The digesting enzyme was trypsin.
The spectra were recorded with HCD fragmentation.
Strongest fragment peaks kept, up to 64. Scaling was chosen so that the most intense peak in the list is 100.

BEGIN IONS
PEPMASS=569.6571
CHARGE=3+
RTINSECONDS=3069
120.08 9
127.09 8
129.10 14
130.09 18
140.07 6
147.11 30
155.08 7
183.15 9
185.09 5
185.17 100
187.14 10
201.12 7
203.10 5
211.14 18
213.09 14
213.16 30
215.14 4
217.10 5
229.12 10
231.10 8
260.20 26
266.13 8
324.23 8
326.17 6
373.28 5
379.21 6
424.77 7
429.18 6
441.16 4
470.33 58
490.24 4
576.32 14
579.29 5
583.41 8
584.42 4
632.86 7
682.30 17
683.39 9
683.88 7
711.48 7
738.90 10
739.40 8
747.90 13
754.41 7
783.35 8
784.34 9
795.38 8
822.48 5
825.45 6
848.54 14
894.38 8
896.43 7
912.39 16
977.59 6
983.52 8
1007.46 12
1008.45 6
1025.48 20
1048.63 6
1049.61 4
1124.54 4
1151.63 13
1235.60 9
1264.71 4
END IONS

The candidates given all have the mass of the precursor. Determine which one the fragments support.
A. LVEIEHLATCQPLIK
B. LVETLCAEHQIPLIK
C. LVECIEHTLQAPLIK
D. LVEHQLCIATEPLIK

B

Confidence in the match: 0.99
Peaks accounted for: y1-H2O at 129.10, y1-NH3 at 130.09, y1 at 147.11, int IP-CO at 183.15, a2 at 185.17, y3++ at 187.14, int VE-CO at 201.12, int ET-CO at 203.10, int IP at 211.14, int ET-H2O at 213.09, b2 at 213.16, int TL at 215.14, int LC at 217.10, int VE at 229.12, int ET at 231.10, y2 at 260.20, int HQ at 266.13, int IPL at 324.23, y3 at 373.28, int HQI at 379.21, y7++ at 424.77, int CAEH at 441.16, y4 at 470.33, y10++ at 576.32, y5 at 583.41, y11++ at 632.86, y6 at 711.48, y13-H2O++ at 738.90, y13-NH3++ at 739.40, y13++ at 747.90, y7 at 848.54, b10 at 1124.54, y10 at 1151.63, y11 at 1264.71